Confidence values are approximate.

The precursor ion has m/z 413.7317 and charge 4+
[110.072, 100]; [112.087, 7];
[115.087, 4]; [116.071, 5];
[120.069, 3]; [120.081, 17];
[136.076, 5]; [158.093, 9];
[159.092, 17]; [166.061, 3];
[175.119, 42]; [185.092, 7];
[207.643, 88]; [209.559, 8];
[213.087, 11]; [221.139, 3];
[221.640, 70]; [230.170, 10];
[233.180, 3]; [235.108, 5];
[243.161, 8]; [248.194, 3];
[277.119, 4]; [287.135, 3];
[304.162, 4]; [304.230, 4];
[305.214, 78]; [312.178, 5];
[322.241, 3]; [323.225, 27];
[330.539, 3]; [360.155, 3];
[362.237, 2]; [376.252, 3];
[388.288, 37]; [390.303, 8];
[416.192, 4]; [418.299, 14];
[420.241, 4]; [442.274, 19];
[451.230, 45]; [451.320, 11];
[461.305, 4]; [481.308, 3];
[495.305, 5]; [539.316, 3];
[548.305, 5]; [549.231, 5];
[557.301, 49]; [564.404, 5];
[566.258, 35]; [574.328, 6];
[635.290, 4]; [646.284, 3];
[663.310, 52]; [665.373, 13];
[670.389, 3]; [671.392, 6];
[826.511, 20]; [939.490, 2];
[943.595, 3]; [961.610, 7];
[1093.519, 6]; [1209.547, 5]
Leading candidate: [TMTpro]-HDK[TMTpro]PDFER - very strong
Chemical formula: C61[13C]14H116N16[15N]4O21; Backbone bonds with an ion: 7 of 7; Source protein: Titin (TTN, Q8WZ42); Protein positions: 16263-16270; Neutral mass: 1650.898 Da; Residues whose order the peaks leave open: none
Assigned peaks: {"y1": 175.119, "y2": 304.162, "y3": 451.230, "y4": 566.258, "y5": 663.310, "y6 2+": 548.305, "b1": 442.274, "b1 2+": 221.640, "b2": 557.301, "b3 2+": 495.305, "b3 3+": 330.539, "y1-NH3": 158.093, "y2-NH3": 287.135, "y4-NH3": 549.231, "y5-NH3": 646.284, "a3": 961.610, "internal-PD-CO": 185.092, "internal-PD": 213.087, "internal-FE": 277.119, "internal-PDF": 360.155, "H immonium": 110.072, "R-NH3 immonium": 112.087, "F immonium": 120.081, "tag ion": 305.214}

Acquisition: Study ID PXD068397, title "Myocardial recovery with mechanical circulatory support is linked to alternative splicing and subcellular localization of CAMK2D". In terms of species, the sample is from Homo sapiens. The enzyme used for digestion was trypsin. Instrument for these spectra: Q Exactive HF-X. Fragment m/z values are singly charged equivalents where a charge could be assigned, and as recorded otherwise.